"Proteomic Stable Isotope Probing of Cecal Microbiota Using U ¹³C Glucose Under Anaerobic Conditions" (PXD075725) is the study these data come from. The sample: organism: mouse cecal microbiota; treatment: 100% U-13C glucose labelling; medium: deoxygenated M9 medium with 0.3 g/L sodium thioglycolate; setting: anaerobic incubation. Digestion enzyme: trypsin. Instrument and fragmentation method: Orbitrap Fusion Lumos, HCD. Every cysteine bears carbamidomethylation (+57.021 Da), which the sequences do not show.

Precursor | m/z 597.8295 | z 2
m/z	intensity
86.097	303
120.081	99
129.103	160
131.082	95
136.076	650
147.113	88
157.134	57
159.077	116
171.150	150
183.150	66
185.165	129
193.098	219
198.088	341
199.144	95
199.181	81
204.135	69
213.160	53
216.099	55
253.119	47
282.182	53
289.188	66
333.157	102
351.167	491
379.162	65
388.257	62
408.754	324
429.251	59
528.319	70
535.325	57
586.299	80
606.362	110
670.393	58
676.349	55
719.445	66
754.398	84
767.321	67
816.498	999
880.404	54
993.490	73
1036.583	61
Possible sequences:
1) ASGYPLAFVAAK [secure, 99%]
Molecular formula: C57H87N13O15
Error: -0.0 ppm
Bond coverage: 9 of 11
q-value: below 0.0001
Residues the ladder does not order: A1-S2
Ion assignments: {"imm(L/I)": 86.097, "imm(F)": 120.081, "y1-H2O": 129.103, "a2": 131.082, "imm(Y)": 136.076, "y1": 147.113, "b2": 159.077, "b3-H2O": 198.088, "b3": 216.099, "internal PLA": 282.182, "y3": 289.188, "a4": 351.167, "b4": 379.162, "y4": 388.257, "y8^2": 408.754, "internal PLAF": 429.251, "internal PLAFV": 528.319, "y5": 535.325, "y6": 606.362, "y7": 719.445, "y8": 816.498, "y10": 1036.583}